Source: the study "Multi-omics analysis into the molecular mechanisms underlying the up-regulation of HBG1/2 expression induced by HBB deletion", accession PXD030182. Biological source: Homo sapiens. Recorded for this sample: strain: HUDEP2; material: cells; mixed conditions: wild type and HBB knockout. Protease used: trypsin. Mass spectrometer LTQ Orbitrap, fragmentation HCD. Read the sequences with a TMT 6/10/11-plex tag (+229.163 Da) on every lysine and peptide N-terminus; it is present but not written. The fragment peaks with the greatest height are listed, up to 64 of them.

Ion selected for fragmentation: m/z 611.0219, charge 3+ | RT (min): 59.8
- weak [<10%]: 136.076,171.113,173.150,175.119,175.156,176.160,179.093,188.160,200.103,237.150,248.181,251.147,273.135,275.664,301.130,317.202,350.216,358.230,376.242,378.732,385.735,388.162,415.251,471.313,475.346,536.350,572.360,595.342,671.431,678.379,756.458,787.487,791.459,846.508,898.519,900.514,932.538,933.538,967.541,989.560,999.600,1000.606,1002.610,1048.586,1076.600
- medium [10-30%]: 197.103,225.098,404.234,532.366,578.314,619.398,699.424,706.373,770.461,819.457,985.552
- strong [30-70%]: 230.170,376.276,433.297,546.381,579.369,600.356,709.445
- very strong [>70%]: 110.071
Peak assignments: immonium H 110.07, immonium Y 136.08, internal VA 171.11, internal SH-CO 197.10, internal AQ 200.10, internal SH 225.10, cleaved tag 230.17, internal HY-CO 273.14, internal HY 301.13, b1 317.20, a2 376.24, y1 376.28, internal SHY 388.16, b2 404.23, y2 433.30, y3 546.38, a4 572.36, b4 600.36, a5 671.43, b5 699.42, y4 709.45, b6 770.46, y5 846.51, b7 898.52, y6 933.54, b8-H2O 967.54, b8 985.55
Proposed peptides:
1) SSPVVAQSHYLGK	0.99
Formula: C77[13C]8H137N19[15N]2O23
Calculated monoisotopic mass: 1830.0405 Da
Cleavages seen: 11 of 12
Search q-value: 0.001
Neutral mass: 1830.044 Da
Termini: one end was not made by the enzyme